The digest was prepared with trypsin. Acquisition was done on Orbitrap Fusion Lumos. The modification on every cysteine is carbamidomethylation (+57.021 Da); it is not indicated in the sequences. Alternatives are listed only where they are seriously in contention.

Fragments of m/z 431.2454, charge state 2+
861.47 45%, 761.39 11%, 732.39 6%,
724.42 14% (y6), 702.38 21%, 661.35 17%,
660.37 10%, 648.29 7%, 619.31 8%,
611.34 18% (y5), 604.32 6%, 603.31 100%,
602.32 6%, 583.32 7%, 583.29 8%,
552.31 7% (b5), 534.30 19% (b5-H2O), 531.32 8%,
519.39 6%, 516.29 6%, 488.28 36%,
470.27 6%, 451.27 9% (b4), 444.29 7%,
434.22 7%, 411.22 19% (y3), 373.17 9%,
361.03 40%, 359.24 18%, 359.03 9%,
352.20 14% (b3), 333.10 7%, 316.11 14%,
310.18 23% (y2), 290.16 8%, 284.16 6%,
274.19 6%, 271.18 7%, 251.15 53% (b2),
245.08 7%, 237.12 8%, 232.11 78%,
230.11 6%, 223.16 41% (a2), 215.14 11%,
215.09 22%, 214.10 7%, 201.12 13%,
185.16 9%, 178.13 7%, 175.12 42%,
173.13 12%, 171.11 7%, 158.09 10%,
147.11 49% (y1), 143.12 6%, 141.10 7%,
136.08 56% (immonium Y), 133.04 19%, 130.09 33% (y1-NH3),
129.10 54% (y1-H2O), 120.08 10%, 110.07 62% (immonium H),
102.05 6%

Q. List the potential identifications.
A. {"HLTVTYK": "very strong"}

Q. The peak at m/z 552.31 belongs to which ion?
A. The ion b5 accounts for m/z 552.31: the first 5 residues (HLTVT), charge 1+.

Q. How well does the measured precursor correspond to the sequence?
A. Calculated m/z 431.2451 implies an error of +0.7 ppm.

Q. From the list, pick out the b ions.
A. b2, b3, b4 and b5.